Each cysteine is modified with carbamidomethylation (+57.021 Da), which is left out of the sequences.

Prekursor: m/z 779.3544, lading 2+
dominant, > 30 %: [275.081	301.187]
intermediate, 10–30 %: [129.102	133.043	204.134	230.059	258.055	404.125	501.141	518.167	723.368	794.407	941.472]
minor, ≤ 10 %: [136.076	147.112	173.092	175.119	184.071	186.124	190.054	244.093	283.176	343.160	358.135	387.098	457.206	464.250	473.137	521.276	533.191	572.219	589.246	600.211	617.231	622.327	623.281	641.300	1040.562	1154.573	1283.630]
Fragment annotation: y1 +K (147.112); y2 +G (204.134); y3 +P (301.187); y4 +Y (464.250); y5 +G (521.276); y6 +T (622.327); y7 +T (723.368); y8 +A (794.407); y9 +F (941.472); y11 +NV (1154.573); y12 +E (1283.630); b2 +CN (275.081); b3 +E (404.125); b4 +N (518.167); b5 +V (617.231); y1-18 (129.102); y2-18 (186.124); y3-18 (283.176); b2-17 (258.055); b3-17 (387.098); b4-17 (501.141); b5-17 (600.211); a1 (133.043); int. AT (173.092); int. NE (244.093); int. ENV (343.160); int. NEN (358.135); int. NENV (457.206); Y immonium (136.076)
Peptide call: CNENVFATTGYPGK (confidence 99%)
Modifications: only the fixed ones; Precursor mass error: +0.8 ppm; Intensity explained: 87%; Bonds covered: 12 of 13; From protein: Nucleoporin Nup37 (nup37.L, Q66IZ6); Protein's organism: Xenopus laevis; Measured neutral mass: 1556.694 Da; Order not shown by the fragments: C1-N2

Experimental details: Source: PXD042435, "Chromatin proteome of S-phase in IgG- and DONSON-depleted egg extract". Species of origin: Xenopus laevis. Sample conditions: material: egg extract replicating chromatin; fraction: band 09. Proteins were proteolysed with trypsin. These spectra were measured on Orbitrap Fusion Lumos.